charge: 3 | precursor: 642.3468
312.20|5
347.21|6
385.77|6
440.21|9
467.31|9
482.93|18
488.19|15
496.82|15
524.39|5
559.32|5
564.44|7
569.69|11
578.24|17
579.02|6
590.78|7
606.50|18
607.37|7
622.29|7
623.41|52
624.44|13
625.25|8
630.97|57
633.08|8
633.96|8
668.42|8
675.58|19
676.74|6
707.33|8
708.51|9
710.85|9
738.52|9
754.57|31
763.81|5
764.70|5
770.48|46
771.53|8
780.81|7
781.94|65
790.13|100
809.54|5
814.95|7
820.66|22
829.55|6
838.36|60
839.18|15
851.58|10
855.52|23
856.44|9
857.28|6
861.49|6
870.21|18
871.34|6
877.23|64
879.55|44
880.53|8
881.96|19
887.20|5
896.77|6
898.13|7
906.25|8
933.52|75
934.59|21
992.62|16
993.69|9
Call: TALLK(+8.01)DNDIYFPEELK(+8.01)
Chance of being right: 0.99
Modifications: a heavy SILAC label on K5 and a heavy SILAC label on K16 | Molecular formula: C76[13C]12H137N15[15N]4O28 | Intensity explained: 40% | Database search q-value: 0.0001 | Protein: Poly(ribitol-phosphate) beta-N-acetylglucosaminyltransferase TarS (tarS, A0A0H3JPC6) | Position in protein: 160-175 | Residues whose order the peaks leave open: T1-A2, L3-D8, P12-E14, L15-K16
Ion assignments:
mz,ion
623.41,y(5)
312.20,y(5)^2
770.48,y(6)
385.77,y(6)^2
933.52,y(7)
467.31,y(7)^2
877.23,y(14)^2
879.55,b(8)
440.21,b(8)^2
992.62,b(9)
496.82,b(9)^2
578.24,b(10)^2
829.55,b(14)^2
861.49,b(8)-H2O
820.66,y(13)^2 or b(14)-H2O^2
624.44,y(5) isotope
771.53,y(6) isotope
880.53,b(8) isotope
934.59,y(7) isotope
993.69,b(9) isotope

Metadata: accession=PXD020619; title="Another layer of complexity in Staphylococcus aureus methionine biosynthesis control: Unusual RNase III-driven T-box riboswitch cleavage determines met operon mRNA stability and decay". Sample source (organism): Staphylococcus aureus subsp. aureus str. Newman. The proteins were cleaved with trypsin. Fragment ions were generated by CID. Expect fragment mass errors of up to 0.5 m/z.